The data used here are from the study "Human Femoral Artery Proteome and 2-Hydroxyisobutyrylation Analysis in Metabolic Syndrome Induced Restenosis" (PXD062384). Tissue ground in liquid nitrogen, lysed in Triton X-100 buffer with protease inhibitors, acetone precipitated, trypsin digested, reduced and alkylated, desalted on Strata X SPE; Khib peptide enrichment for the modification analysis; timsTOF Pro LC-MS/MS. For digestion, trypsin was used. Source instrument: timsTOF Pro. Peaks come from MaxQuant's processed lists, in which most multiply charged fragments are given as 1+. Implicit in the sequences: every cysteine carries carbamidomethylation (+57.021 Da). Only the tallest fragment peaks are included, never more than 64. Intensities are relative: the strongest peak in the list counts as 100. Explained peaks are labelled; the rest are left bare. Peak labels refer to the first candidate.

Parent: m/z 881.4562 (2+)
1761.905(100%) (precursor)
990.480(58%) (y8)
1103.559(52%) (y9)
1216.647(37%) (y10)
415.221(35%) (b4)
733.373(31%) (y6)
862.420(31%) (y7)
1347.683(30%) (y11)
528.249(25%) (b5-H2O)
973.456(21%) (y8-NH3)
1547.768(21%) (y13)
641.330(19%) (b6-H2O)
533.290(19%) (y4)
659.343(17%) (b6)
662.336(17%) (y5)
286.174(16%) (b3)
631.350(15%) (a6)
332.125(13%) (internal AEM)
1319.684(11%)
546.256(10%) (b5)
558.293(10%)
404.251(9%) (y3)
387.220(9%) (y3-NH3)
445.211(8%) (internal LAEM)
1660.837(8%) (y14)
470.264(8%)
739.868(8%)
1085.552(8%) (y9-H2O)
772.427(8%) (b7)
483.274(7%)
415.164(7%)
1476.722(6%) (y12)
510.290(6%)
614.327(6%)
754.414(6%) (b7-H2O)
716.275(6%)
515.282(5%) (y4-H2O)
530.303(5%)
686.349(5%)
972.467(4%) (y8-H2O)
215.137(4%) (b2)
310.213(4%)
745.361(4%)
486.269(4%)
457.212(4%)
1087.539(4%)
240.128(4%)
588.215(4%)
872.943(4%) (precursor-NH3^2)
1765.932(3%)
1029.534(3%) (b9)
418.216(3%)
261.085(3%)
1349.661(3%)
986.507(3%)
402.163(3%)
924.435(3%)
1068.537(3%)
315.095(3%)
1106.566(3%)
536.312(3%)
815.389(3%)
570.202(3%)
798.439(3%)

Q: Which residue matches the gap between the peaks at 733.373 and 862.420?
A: A gap of 129.047 fits glutamate (E), residue mass 129.043.

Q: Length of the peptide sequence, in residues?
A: Peptide length = 15 residues.

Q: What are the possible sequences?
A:
1. TLAEMLLQEAEEEKK (90%)

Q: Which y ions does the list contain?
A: y3, y4, y5, y6, y7, y8, y9, y10, y11, y12, y13 and y14.

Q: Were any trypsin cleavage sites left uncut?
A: The count is 1, after K14.